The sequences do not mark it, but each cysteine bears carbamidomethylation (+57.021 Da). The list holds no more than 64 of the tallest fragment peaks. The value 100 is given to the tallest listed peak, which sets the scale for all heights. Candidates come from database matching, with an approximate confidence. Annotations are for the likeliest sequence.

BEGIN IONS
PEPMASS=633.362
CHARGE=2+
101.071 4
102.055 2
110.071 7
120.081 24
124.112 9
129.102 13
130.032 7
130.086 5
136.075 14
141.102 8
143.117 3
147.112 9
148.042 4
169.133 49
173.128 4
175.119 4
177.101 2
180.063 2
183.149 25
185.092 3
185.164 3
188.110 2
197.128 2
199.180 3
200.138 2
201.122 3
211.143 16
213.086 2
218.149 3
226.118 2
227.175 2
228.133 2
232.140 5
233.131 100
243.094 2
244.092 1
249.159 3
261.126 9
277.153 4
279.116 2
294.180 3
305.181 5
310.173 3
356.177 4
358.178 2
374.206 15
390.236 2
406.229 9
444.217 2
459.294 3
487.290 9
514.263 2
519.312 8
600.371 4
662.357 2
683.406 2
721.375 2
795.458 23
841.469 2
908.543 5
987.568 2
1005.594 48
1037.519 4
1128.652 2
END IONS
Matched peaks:
147.112  y1
218.149  y2
305.181  y3
406.229  y4
519.312  y5
795.458  y7
908.543  y8
1005.594  y9
261.126  b2
358.178  b3
129.102  y1-H2O
130.086  y1-NH3
200.138  y2-H2O
201.122  y2-NH3
197.128  b2-CH4SO
294.180  b3-CH4SO
683.406  b6-CH4SO
233.131  a2
183.149  LP-CO internal
199.180  LL-CO internal
211.143  LP internal
227.175  LL internal
249.159  LY-CO internal
277.153  LY internal
374.206  PLY internal
390.236  LYL internal
487.290  LPLY internal
600.371  PLYLL internal
136.075  imm Y
Plausible peptides:
1) M[Oxidation]LPLYLLTSAK, probability 99%
Modifications: oxidation on M1; Formula: C59H100N12O16S; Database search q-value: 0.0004; From protein: LSM complex subunit LSM4 (LSM4, A0AAV5QVK3)

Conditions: Source organism: Saccharomycopsis capsularis. Sample details: strain: NRRL Y-17639; genotype: tRNA-Leu(CAG) deletion; material: cells; treatment: sporulation condition; medium: YM agar; time: 24 days at 25 °C. Enzyme used for proteolysis: trypsin. Mass spectrometer: Q Exactive. Fragment m/z values are singly charged equivalents where a charge could be assigned, and as recorded otherwise.